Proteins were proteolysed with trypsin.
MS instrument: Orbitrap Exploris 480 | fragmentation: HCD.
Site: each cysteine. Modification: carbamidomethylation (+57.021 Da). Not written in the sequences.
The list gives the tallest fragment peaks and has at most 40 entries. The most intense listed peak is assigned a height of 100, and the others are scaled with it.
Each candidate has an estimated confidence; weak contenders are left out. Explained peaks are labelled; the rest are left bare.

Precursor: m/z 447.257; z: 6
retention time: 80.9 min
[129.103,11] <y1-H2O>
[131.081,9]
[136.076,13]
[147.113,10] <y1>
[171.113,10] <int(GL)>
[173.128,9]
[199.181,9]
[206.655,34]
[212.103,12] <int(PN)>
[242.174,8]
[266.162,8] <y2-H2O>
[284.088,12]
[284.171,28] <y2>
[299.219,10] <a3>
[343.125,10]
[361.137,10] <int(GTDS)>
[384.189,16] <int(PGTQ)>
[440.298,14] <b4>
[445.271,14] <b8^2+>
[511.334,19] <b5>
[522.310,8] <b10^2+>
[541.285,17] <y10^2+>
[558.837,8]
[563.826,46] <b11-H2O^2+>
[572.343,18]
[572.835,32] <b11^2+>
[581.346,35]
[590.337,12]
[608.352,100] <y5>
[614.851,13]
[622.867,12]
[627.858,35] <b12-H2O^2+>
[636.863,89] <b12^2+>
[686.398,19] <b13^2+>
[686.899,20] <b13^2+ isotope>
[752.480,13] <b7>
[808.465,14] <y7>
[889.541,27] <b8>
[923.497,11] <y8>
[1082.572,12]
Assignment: LRGLAIQHPGTQVLIGTDSIPNLHK, probability 99%
Modifications: none
Chemical formula: C119H200N36O34
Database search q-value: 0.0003
Neutral mass: 2677.498 Da
Peptide ends: one end was not made by the enzyme